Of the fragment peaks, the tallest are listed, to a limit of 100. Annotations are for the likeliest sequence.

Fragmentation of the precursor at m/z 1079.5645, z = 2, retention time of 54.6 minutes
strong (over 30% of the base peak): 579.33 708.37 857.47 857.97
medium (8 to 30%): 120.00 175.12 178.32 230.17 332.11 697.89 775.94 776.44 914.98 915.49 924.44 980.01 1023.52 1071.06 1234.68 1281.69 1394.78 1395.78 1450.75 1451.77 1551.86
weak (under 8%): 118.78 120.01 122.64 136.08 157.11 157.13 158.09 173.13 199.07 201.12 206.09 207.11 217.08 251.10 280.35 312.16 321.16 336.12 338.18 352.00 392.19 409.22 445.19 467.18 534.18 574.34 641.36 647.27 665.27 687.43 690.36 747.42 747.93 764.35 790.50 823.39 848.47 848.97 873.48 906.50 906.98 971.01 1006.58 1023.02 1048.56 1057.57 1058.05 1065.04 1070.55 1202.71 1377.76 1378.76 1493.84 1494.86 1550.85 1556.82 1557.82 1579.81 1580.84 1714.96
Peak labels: 175.12 (y1+ +R) | 338.18 (y2+ +Y) | 409.22 (y3+ +A) | 579.33 (y5+ +GI) | 708.37 (y6+ +E) | 823.39 (y7+ +D) | 924.44 (y8+ +T) | 1281.69 (y9+ +K[TMT6plex]) | 641.36 (y9++) | 1394.78 (y10+ +L) | 697.89 (y10++) | 1493.84 (y11+ +V) | 747.42 (y11++) | 1550.85 (y12+ +G) | 775.94 (y12++) | 857.47 (y13++ +Y) | 914.98 (y14++ +D) | 1023.02 (y16++ +SE) | 201.12 (b2+ +LS) | 445.19 (b4+ +ED) | 665.27 (b6+ +YG) | 764.35 (b7+ +V) | 1234.68 (b9+ +LK[TMT6plex]) | 1450.75 (b11+ +TD) | 1579.81 (b12+ +E) | 157.11 (y1-H2O+) | 158.09 (y1-NH3+) | 321.16 (y2-NH3+) | 392.19 (y3-NH3+) | 690.36 (y6-H2O+) | 1377.76 (y10-NH3+) | 848.47 (y13-H2O++) | 848.97 (y13-NH3++) | 971.01 (y15-NH3++) | 312.16 (b3-H2O+) | 647.27 (b6-H2O+) | 173.13 (a2+) | 1070.55 (p-H2O++) | 1071.06 (p-NH3++) | 199.07 (internal SE-H2O) | 217.08 (internal SE) | 332.11 (internal SED) | 336.12 (internal DYG) | 574.34 (internal K[TMT6plex]TD) | 136.08 (imm Y) | 230.17 (intact tag) | 747.93 (y11++ isotope) | 776.44 (y12++ isotope) | 1395.78 (y10+ isotope) | 1451.77 (b11+ isotope) | 1494.86 (y11+ isotope)
Candidates, best first:
- LSEDYGVLK[TMT6plex]TDEGIAYR, probability 99%
Modified residues: a TMT 6/10/11-plex tag on K9; Elemental formula: C93[13C]4H153N22[15N]O32; Monoisotopic mass: 2157.1157 Da; Mass error: -0.6 ppm; Protein: Peroxiredoxin-2 (PRDX2, P32119); Organism: Homo sapiens; Observed mass: 2157.114 Da; Residues the ladder does not order: G13-I14

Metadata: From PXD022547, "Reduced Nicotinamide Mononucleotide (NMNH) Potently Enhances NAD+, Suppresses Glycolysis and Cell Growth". Species: Homo sapiens. The enzyme used for digestion was trypsin. MS instrument: Orbitrap Fusion Lumos | fragmentation: HCD.